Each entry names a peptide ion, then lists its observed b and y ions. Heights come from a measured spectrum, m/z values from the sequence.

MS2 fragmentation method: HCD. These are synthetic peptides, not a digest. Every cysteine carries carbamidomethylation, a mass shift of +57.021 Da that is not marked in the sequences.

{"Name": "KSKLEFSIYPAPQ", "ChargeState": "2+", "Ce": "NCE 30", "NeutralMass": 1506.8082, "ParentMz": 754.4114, "mz": [147.0764,216.1343,244.1292,315.1663,344.2292,412.2191,457.3133,575.2824,586.3559,597.3319,688.3665,733.4243,820.4564,933.5404,1096.6038,1264.6936], "RelativeIntensity": [110,120,1000,40,730,110,510,40,1000,10,20,360,20,60,140,210], "annotation": ["y1","b2","y2","y3","b3","y4","b4","y5","b5","b10++","y6","b6","b7","b8","b9","b11"]}

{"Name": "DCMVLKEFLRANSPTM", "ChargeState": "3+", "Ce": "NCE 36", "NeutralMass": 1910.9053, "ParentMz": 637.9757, "mz": [150.0583,251.1060,276.0649,348.1588,407.1053,435.1908,506.1738,619.2578,646.8281,647.3347,682.3467,703.8766,739.3682,776.3719,782.8842,818.9311,831.4105,876.3954,881.9344,889.4560,1165.5670], "RelativeIntensity": [1000,120,690,110,530,10,270,60,50,50,30,10,140,20,280,10,40,30,70,10,10], "annotation": ["y1","y2","b2","y3","b3","y4","b4","b5","b10++","y11++","b11++","y12++","b12++","y7","b13++","y14++","b14++","b7","b15++","y8","y10"]}

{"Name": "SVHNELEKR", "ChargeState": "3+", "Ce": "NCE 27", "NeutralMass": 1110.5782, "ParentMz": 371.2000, "mz": [175.1190,187.1077,273.1739,284.1297,303.2139,324.1666,337.6952,394.7167,432.2565,438.2096,463.2462,512.7803,545.3406,567.2521,674.3832,680.3362,788.4261], "RelativeIntensity": [150,80,60,20,240,20,10,100,240,30,1000,30,80,110,100,10,210], "annotation": ["y1","b2","y4++","b5++","y2","b3","y5++","y6++","y3","b4","y7++","y8++","y4","b5","y5","b6","y6"]}

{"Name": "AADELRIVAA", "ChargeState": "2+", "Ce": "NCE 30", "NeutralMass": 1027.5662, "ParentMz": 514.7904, "mz": [143.0815,161.0921,258.1085,328.6718,529.3456,642.4297,656.3362,769.4203,771.4723,868.4887,886.4993,939.5258,957.5364], "RelativeIntensity": [400,500,180,200,180,300,340,630,250,700,1000,120,100], "annotation": ["b2","y2","b3","b6++","y5","y6","b6","b7","y7","b8","y8","b9","y9"]}

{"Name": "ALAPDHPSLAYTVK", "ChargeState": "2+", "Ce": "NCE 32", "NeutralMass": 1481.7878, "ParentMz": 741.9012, "mz": [147.1128,185.1284,246.1812,256.1656,347.2289,353.2183,439.7527,468.2453,487.2587,508.2822,510.2922,565.7957,581.3293,605.3042,614.3220,619.3142,649.8406,694.4134,702.3569,706.3826,781.4454,789.3890,878.4982,902.4730,973.5101,1015.5571,1130.5841,1136.5735,1227.6368,1237.6212,1298.6740,1336.6896], "RelativeIntensity": [320,600,190,160,140,10,40,10,20,310,80,70,80,450,940,50,580,40,30,50,90,60,1000,60,180,140,90,130,370,120,80,60], "annotation": ["y1","b2","y2","b3","y3","b4","y8++","b5","b10++","y9++","y4","y10++","y5","b6","y11++","b12++","y12++","y6","b7","y13++","y7","b8","y8","b9","b10","y9","y10","b11","y11","b12","y12","b13"]}

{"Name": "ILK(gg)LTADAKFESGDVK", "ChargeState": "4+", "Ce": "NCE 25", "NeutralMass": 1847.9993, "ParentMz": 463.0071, "mz": [147.1128,227.1754,235.1603,246.1812,291.7023,342.2262,389.5278,423.2103,455.2375,469.3133,490.7560,505.2617,541.6177,548.2695,579.3124,582.3973,583.7880,634.3043,683.4450,690.8539,781.3727,909.4677], "RelativeIntensity": [170,210,90,660,30,80,30,80,60,230,520,120,480,590,530,100,1000,700,40,170,300,40], "annotation": ["y1","b2","b3++","y2","b4++","b5++","y11+++","y12+++","y8++","b3","y9++","y5","y14+++","y10++","y15+++","b4","y11++","y6","b5","y13++","y7","y8"]}

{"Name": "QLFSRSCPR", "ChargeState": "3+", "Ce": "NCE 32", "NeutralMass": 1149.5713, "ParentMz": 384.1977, "mz": [175.1190,242.1499,272.1717,338.1714,381.6874,432.2024,440.2107,455.2216,488.7371,511.7636,519.2344], "RelativeIntensity": [210,10,170,80,720,60,30,1000,20,190,220], "annotation": ["y1","b2","y2","y5++","y6++","y3","b7++","y7++","b8++","y8++","y4"]}